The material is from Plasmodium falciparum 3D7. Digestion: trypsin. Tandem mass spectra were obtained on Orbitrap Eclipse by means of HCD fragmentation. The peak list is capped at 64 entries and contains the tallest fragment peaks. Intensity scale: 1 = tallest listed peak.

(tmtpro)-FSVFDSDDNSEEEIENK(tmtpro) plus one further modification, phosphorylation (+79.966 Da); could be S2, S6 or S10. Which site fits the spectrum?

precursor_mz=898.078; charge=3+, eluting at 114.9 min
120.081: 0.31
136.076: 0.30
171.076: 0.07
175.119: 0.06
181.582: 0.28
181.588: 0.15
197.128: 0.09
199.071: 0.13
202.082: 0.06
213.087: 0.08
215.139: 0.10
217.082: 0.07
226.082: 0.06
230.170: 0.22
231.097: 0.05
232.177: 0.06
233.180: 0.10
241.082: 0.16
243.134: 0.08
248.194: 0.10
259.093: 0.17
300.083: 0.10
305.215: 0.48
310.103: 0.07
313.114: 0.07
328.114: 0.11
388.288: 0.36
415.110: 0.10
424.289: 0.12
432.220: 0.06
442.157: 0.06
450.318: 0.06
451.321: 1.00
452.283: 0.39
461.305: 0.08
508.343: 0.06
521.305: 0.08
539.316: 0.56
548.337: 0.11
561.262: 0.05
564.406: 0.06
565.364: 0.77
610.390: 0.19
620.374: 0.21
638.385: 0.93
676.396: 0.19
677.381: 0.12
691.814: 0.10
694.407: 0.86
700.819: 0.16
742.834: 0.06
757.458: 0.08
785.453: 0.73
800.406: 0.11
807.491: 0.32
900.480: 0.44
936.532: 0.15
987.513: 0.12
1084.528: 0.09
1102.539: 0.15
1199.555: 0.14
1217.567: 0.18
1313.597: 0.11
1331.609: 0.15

The modification is assigned to S10: (tmtpro)-FSVFDSDDNS(ph)EEEIENK(tmtpro). With the modification on S10 there is a fit to b7 at 1102.539, b8 at 1217.567 and b9 at 1331.609; with it on S6 there is not. Ion evidence (b2 at 539.316, b3 at 638.385 and b4 at 785.453) fits S10, not S2.

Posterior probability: 99%
Peak labels:
ion	m/z
immonium F	120.081
internal-EI-CO	215.139
internal-EE-CO	231.097
internal-EE-H2O	241.082
internal-EI	243.134
internal-EE	259.093
tag ion	305.215
a1	424.289
y1	451.321
b1	452.283
b2-H2O	521.305
b2	539.316
y2-NH3	548.337
y2	565.364
a3	610.390
b3-H2O	620.374
b3	638.385
y3-H2O	676.396
y3-NH3	677.381
y3	694.407
a4	757.458
b4	785.453
y4	807.491
b5	900.480
y5	936.532
b6	987.513
b7-H2O	1084.528
b7	1102.539
b8-H2O	1199.555
b8	1217.567
b9-H2O	1313.597
b9	1331.609